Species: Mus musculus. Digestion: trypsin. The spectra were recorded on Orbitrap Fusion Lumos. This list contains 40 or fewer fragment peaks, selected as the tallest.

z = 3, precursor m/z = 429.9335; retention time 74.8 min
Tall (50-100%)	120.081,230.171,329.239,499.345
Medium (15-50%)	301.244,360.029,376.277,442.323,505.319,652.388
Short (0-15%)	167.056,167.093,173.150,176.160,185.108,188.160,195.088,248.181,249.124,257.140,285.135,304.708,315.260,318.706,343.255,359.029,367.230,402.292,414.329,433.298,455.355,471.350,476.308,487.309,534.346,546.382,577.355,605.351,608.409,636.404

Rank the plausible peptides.
(+229.16)-VLGHFEK(+229.16)
Confidence: fairly high

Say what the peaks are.
| m/z | ion |
|---|---|
| 376.277 | y_1 +K(+229.16) |
| 505.319 | y_2 +E |
| 652.388 | y_3 +F |
| 329.239 | b_1 +(+229.16)-V |
| 442.323 | b_2 +L |
| 499.345 | b_3 +G |
| 636.404 | b_4 +H |
| 318.706 | b_4 2+ |
| 487.309 | y_2-H2O |
| 301.244 | a_1 |
| 414.329 | a_2 |
| 471.350 | a_3 |
| 608.409 | a_4 |
| 167.093 | int. GH-CO |
| 195.088 | int. GH |
| 257.140 | int. HF-CO |
| 285.135 | int. HF |
| 120.081 | immonium F |
| 230.171 | whole tag |

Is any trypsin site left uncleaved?
Zero missed sites.

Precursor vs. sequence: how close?
Calc. m/z 429.9324, error +2.7 ppm.

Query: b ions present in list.
b1, b2, b3 and b4.